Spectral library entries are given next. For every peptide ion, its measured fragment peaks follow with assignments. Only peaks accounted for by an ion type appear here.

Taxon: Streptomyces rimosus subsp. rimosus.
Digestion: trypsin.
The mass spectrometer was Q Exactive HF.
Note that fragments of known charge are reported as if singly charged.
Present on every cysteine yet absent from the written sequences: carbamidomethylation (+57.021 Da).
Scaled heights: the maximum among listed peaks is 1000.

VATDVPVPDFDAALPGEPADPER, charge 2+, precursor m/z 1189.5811
169.13 → 99 internal-VP-CO
171.11 → 99 b2+
175.12 → 172 y1+
197.13 → 102 internal-VP
199.07 → 26 internal-TD-H2O
213.09 → 27 internal-PD
217.08 → 44 internal-TD
227.10 → 27 internal-EP
270.11 → 38 internal-ATD-H2O
288.12 → 66 internal-ATD
296.20 → 58 internal-VPV
316.15 → 68 internal-TDV
339.20 → 24 internal-ALPG
359.20 → 85 a4+
369.18 → 71 b4-H2O+
387.19 → 361 b4+
401.22 → 702 y3+
458.26 → 142 a5+
468.24 → 68 b5-H2O+
475.19 → 82 internal-PDFD
486.26 → 118 b5+
546.22 → 25 internal-PDFDA
565.30 → 32 b6-H2O+
583.31 → 142 b6+
617.26 → 119 internal-PDFDAA
682.38 → 46 b7+
684.33 → 272 y6+
813.38 → 53 y7+
870.40 → 26 y8+
967.45 → 870 y9+
1080.54 → 145 y10+
1151.57 → 87 y11+
1204.61 → 74 y12-H2O+
1222.61 → 220 y12+
1337.64 → 54 y13+
1484.70 → 152 y14+
1696.79 → 1000 y16+
1795.87 → 89 y17+
1892.91 → 959 y18+
Confidence: near certain

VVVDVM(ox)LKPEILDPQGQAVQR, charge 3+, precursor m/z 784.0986
171.11 → 29 internal-AV
171.15 → 268 a2+
175.12 → 131 y1+
199.14 → 223 b2+
226.12 → 52 internal-PQ
227.10 → 43 internal-PE
233.13 → 33 internal-M(ox)L-CO
261.13 → 58 internal-M(ox)L
303.18 → 44 y2+
314.17 → 48 internal-VVD
340.19 → 29 internal-PEI
362.14 → 75 internal-DVM(ox)
389.22 → 26 internal-M(ox)LK
413.24 → 70 b4+
461.21 → 71 internal-VDVM(ox)
473.29 → 39 y4+
475.22 → 33 internal-DVM(ox)L
568.30 → 41 internal-PEILD
601.35 → 25 y5+
658.36 → 294 y6+
769.40 → 43 y7-NH3+
772.43 → 27 b7+
786.42 → 95 y7+
866.45 → 39 y8-NH3+
883.48 → 1000 y8+
998.50 → 154 y9+
1450.77 → 378 y13+
1467.82 → 34 b13+
1938.05 → 35 y17+
2053.10 → 63 y18+
2152.15 → 92 y19+
Confidence: near certain

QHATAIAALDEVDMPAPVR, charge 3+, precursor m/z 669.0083
141.10 → 58 internal-PA-CO
157.13 → 50 internal-AI-CO
169.10 → 60 internal-PA
169.13 → 36 internal-PV-CO
175.12 → 206 y1+
185.13 → 66 internal-AI
197.13 → 62 internal-PV
201.12 → 49 internal-LD-CO
217.08 → 39 internal-DE-CO
229.12 → 84 internal-LD
245.08 → 220 internal-DE
249.10 → 35 b2-NH3+
266.13 → 41 b2+
300.15 → 93 internal-ALD
344.15 → 43 internal-DEV
354.21 → 146 y3-NH3+
358.16 → 85 internal-LDE
371.24 → 207 y3+
382.71 → 73 b8++
442.28 → 52 y4+
491.24 → 61 b5-H2O+
492.22 → 94 b5-NH3+
509.25 → 101 b5+
522.31 → 42 y5-NH3+
539.33 → 1000 y5+
604.33 → 45 b6-H2O+
605.31 → 88 b6-NH3+
622.33 → 225 b6+
675.36 → 62 b7-H2O+
676.34 → 110 b7-NH3+
693.37 → 406 b7+
746.40 → 65 b8-H2O+
747.38 → 124 b8-NH3+
764.41 → 508 b8+
785.40 → 683 y7+
877.49 → 143 b9+
884.47 → 197 y8+
975.50 → 42 b10-NH3+
992.52 → 108 b10+
995.50 → 46 y9-H2O+
1013.51 → 105 y9+
1121.56 → 83 b11+
1128.54 → 235 y10+
Confidence: near certain

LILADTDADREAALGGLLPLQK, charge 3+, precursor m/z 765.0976
199.18 → 859 a2+
227.18 → 577 b2+
257.16 → 85 y2-H2O+
258.15 → 181 y2-NH3+
275.17 → 146 y2+
339.20 → 187 internal-PLQ
340.26 → 119 b3+
485.31 → 1000 y4+
598.40 → 116 y5+
727.40 → 150 y21+++
768.50 → 83 y7+
825.52 → 295 y8+
1355.69 → 78 b13+
1365.84 → 62 y13+
1554.82 → 181 a16+
1582.81 → 402 b16+
1666.91 → 59 y16+
1767.96 → 246 y17+
1882.99 → 315 y18+
1954.03 → 532 y19+
2067.11 → 941 y20+
Confidence: near certain

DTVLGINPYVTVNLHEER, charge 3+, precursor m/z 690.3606
175.12 → 219 y1+
189.09 → 129 a2+
199.07 → 203 b2-H2O+
217.08 → 193 b2+
285.16 → 73 internal-GIN
298.14 → 497 b3-H2O+
304.16 → 83 y2+
316.15 → 144 b3+
360.19 → 95 internal-PYV
375.17 → 96 internal-NPY
433.20 → 69 y3+
488.25 → 70 internal-INPY
570.26 → 146 y4+
674.35 → 53 internal-PYVTVN
683.35 → 84 y5+
797.39 → 296 y6+
896.46 → 235 y7+
980.49 → 67 y8-NH3+
997.51 → 835 y8+
1096.58 → 543 y9+
1259.65 → 185 y10+
1339.67 → 137 y11-NH3+
1356.69 → 1000 y11+
Confidence: near certain

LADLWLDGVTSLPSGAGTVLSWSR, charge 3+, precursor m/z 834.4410
173.13 → 17 internal-VT-CO
175.12 → 73 y1+
185.09 → 44 internal-PS
185.13 → 47 b2+
187.07 → 20 internal-AD
201.12 → 45 internal-VT
224.10 → 38 internal-PSG-H2O
229.12 → 23 internal-DL
242.11 → 45 internal-PSG
262.15 → 37 y2+
300.15 → 144 b3+
313.15 → 60 internal-PSGA
385.24 → 27 a4+
413.24 → 46 b4+
415.20 → 45 internal-DLW
448.23 → 53 y3+
471.22 → 17 internal-PSGAGT
486.23 → 41 internal-ADLW
528.28 → 31 internal-DLWL
535.26 → 158 y4+
581.30 → 25 b5-H2O+
599.32 → 152 b5+
648.35 → 183 y5+
712.41 → 38 b6+
747.42 → 106 y6+
848.47 → 72 y7+
884.45 → 78 b8+
905.49 → 239 y8+
965.50 → 33 b9-H2O+
976.52 → 71 y9+
983.52 → 83 b9+
1015.53 → 37 y10-H2O+
1033.54 → 168 y10+
1120.58 → 206 y11+
1199.61 → 178 y12-H2O+
1217.63 → 1000 y12+
Confidence: near certain